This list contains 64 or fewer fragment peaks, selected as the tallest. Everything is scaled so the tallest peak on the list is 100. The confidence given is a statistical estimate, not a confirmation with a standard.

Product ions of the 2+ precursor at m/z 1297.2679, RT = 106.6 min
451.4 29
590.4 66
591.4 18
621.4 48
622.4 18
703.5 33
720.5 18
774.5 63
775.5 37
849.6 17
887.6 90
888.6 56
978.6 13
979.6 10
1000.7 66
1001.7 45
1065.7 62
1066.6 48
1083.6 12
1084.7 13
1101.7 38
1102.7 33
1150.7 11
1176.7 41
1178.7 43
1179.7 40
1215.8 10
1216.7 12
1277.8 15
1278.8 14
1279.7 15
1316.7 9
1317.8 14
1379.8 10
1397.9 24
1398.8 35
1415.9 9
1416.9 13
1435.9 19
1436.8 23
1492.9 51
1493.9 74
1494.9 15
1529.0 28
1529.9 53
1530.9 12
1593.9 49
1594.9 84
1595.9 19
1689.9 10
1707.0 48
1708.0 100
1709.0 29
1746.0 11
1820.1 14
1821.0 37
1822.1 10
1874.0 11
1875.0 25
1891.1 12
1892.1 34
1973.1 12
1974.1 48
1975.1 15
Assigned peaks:
451.4: y1 +K[+304.2071]
621.4: y3 +GL
720.5: y4 +V
849.6: y5 +E
978.6: y6 +E
1065.7: y7 +S
1178.7: y8 +I
1277.8: y9 +V
1435.9: y11 +GT
1492.9: y12 +G
1593.9: y13 +T
1707.0: y14 +L
1820.1: y15 +I
1891.1: y16 +A
590.4: b3 +[+304.2071]-LGD
703.5: b4 +I
774.5: b5 +A
887.6: b6 +I
1000.7: b7 +L
1101.7: b8 +T
1215.8: b10 +GG
1316.7: b11 +T
1415.9: b12 +V
1529.0: b13 +I
1874.0: b16 +SEE
1973.1: b17 +V
1689.9: y14-NH3
1083.6: b8-H2O
1084.7: b8-NH3
1397.9: b12-H2O
591.4: b3 13C
622.4: y3 13C
775.5: b5 13C
888.6: b6 13C
979.6: y6 13C
1001.7: b7 13C
1066.6: y7 13C
1102.7: b8 13C
1179.7: y8 13C
1278.8: y9 13C
Best match: [+304.2071]-LGDIAILTGGTVISEEVGLK[+304.2071] [99%]
Mods: a TMTpro tag on the N-terminus and a TMTpro tag on K20 | Formula: C104[13C]14H203N23[15N]4O36 | Theoretical neutral mass: 2592.5235 Da | Precursor error: -0.9 ppm | Cleavages seen: 16 of 19 | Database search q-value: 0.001 | Peptide ends: one end was not made by the enzyme | Order taken from the database: L1-D3, G18-L19

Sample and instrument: Origin (species): Streptomyces formicae. Experimental condition: material: whole-cell biomass; medium: SFM agar; time: 5 days growth. Protein digestion was performed with trypsin. Which instrument and fragmentation? Orbitrap Eclipse and CID. MS2 resolution: low (0.5 m/z tolerance).